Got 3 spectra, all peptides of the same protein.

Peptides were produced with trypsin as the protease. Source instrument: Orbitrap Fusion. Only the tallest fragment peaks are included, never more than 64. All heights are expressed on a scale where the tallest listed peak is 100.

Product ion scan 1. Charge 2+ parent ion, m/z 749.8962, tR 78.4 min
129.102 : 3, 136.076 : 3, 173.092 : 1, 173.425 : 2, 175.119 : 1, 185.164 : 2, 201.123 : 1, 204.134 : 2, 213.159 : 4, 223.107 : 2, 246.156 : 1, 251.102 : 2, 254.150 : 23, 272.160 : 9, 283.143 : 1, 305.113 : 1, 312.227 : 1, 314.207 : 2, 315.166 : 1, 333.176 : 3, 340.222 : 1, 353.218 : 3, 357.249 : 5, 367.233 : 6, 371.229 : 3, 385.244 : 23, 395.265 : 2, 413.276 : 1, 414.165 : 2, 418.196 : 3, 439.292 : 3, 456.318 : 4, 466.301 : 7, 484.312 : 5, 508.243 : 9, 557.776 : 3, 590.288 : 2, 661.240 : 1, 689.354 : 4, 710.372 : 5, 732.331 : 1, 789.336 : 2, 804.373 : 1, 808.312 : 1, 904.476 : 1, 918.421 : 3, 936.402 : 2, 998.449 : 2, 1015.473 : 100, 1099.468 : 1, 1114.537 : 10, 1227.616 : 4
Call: ATVLVPNDVTNEAR, probability 99%
Assignments:
b2 173.092
y1 175.119
internal VL-CO 185.164
internal TV 201.123
internal VL 213.159
y2 246.156
b3-H2O 254.150
b3 272.160
internal VLV 312.227
internal TVL 314.207
internal VTN 315.166
a4 357.249
b4-H2O 367.233
b4 385.244
internal TVLV 413.276
a5 456.318
b5-H2O 466.301
b5 484.312
y9++ 508.243
y10++ 557.776
y5 590.288
y6 689.354
y8 918.421
y9-NH3 998.449
y9 1015.473
y10 1114.537

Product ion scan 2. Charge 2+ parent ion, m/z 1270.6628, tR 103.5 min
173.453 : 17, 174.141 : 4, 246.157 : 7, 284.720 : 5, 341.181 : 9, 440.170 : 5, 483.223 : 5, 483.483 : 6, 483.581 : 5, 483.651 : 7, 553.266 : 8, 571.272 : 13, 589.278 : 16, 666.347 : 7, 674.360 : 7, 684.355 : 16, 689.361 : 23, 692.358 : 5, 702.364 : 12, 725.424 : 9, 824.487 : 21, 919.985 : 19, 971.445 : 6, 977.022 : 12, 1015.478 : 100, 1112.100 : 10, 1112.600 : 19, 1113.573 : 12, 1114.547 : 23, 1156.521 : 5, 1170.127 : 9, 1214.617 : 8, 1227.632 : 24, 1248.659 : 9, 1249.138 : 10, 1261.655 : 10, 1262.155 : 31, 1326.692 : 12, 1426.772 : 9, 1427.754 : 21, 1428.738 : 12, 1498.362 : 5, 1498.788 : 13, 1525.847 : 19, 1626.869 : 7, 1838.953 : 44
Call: TTDLSALPDKATVLVPNDVTNEAR, probability 99%
Assignments:
y2 246.157
internal PDK 341.181
b6-H2O 571.272
b6 589.278
b7-H2O 684.355
y6 689.361
b7 702.364
y17++ 919.985
y9 1015.478
y21++ 1112.100
y21++ 13C 1112.600
b11 1113.573
y10 1114.547
b12 1214.617
y11 1227.632
parent-H2O++ 1261.655
parent-NH3++ 1262.155
y12 1326.692
b14 1426.772
y13 1427.754
y14 1498.788
b15 1525.847
y15 1626.869
y17 1838.953

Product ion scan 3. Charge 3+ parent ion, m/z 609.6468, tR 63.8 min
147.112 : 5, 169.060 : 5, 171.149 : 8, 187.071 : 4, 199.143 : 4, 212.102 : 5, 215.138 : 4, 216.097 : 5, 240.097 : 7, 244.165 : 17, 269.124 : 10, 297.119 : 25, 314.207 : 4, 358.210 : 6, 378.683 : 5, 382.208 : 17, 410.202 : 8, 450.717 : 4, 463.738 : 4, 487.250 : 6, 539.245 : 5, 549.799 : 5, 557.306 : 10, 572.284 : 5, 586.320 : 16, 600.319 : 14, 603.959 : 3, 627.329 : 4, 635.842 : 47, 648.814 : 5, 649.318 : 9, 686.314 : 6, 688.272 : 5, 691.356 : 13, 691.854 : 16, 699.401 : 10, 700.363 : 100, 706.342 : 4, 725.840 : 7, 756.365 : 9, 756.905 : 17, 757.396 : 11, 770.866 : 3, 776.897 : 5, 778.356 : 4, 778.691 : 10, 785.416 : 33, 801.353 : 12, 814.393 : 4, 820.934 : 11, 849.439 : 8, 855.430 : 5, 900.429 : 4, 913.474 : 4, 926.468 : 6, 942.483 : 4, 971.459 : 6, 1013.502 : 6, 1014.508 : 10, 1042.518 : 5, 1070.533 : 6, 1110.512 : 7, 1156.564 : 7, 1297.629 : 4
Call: EGAGLEATRNEIVENPK, probability 99%
Assignments:
y1 147.112
b2-H2O 169.060
b2 187.071
internal NP 212.102
b3-H2O 240.097
y2 244.165
b4-H2O 297.119
y3 358.210
b5-H2O 410.202
y4 487.250
b6-H2O 539.245
y9++ 549.799
y5 586.320
y10++ 600.319
y11-NH3++ 627.329
y11++ 635.842
y12-H2O++ 691.356
y12-NH3++ 691.854
y6 699.401
y12++ 700.363
y13++ 756.905
y14-NH3++ 776.897
y14++ 785.416
y15++ 820.934
y16++ 849.439
y8 942.483
b11-H2O 1110.512

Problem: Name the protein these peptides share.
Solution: NLPA lipoprotein (CLOSTASPAR_03653, C0D313, [Clostridium] asparagiforme).

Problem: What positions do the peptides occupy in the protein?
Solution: TTDLSALPDKATVLVPNDVTNEAR (155-178), ATVLVPNDVTNEAR (165-178), EGAGLEATRNEIVENPK (193-209).

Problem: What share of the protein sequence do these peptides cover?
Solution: The sequence coverage is 41 of 306 residues, equal to 13%.